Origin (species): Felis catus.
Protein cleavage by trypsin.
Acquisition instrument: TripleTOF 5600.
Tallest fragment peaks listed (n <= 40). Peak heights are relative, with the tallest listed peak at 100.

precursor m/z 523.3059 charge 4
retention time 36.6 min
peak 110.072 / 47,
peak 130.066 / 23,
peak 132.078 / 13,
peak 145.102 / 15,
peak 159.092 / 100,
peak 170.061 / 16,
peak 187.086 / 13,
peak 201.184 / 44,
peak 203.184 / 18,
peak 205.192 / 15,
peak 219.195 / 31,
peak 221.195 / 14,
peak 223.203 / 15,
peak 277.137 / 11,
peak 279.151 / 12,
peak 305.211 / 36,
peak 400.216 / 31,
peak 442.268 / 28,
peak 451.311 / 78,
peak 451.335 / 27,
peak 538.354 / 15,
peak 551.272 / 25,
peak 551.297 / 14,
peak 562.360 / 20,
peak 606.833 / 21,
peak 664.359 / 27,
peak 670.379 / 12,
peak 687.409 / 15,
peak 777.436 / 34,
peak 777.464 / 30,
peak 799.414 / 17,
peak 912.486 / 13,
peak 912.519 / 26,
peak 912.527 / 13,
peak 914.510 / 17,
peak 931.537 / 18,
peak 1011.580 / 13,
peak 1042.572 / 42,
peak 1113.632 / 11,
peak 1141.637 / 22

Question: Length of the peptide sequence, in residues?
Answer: Residue count: 12.

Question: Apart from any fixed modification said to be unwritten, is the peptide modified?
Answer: Yes, it has an iTRAQ 8-plex tag on the N-terminus and an iTRAQ 8-plex tag on K12.

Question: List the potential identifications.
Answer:
1) (+304.21)-MDILHQVAIWQK(+304.21)	very strong, 99%

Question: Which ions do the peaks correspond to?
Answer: immonium H at 110.072, immonium W at 159.092, tag ion at 305.211, y1 at 451.311, b2 at 551.272, y2-NH3 at 562.360, b8++ at 606.833, b3 at 664.359, b4 at 777.436, b5 at 914.510, b6 at 1042.572, a7 at 1113.632, b7 at 1141.637

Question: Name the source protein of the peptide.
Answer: Large ribosomal subunit protein uL4m (MRPL4, A0ABI7Z8E4), residues 99 to 110.

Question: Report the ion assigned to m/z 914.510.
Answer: It is b5 at m/z 914.510: the first 5 residues (MDILH), charge 1+.